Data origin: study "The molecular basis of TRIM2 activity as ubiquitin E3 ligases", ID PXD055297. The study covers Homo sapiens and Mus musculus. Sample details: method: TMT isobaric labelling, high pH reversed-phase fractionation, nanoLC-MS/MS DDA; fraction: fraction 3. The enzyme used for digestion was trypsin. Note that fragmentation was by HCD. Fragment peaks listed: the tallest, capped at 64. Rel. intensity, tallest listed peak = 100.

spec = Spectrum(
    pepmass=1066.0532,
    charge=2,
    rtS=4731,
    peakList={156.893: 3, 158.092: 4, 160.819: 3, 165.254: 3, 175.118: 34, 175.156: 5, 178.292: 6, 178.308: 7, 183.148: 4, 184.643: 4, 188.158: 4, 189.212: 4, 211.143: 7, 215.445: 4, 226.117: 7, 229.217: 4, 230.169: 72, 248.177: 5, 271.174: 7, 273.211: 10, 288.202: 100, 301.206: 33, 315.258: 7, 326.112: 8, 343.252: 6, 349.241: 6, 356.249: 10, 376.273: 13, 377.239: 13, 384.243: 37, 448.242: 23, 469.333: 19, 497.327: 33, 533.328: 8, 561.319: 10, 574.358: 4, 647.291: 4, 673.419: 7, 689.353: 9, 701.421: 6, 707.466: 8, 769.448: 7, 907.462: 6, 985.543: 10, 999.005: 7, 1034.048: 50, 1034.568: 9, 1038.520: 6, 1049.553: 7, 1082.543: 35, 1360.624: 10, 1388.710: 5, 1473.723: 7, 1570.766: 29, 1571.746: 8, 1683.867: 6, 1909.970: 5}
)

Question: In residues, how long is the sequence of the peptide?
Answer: 17 amino acid residues.

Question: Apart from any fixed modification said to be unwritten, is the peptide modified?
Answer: Yes. To report: a TMT 6/10/11-plex tag on the N-terminus and oxidation on M2.

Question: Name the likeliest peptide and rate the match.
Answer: (tmt)-AM(ox)LPLYDTGSGTIYDLR 0.99

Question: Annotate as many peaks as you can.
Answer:
m/z 158.092: y1-NH3
m/z 175.118: y1
m/z 183.148: int(LP-CO)
m/z 211.143: int(LP)
m/z 230.169: intact tag
m/z 271.174: y2-NH3
m/z 273.211: a1
m/z 288.202: y2
m/z 301.206: b1
m/z 384.243: b2-CH4SO
m/z 448.242: b2
m/z 497.327: b3-CH4SO
m/z 533.328: a3
m/z 561.319: b3
m/z 707.466: b5-CH4SO
m/z 907.462: y8-NH3
m/z 1034.048: prec-CH4SO^2
m/z 1049.553: b7
m/z 1082.543: y10
m/z 1360.624: y12
m/z 1473.723: y13
m/z 1570.766: y14
m/z 1683.867: y15

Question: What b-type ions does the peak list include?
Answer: b1, b2, b3 and b7.

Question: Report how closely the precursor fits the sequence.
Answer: The m/z calculates to 1066.0508, so the error is +2.3 ppm.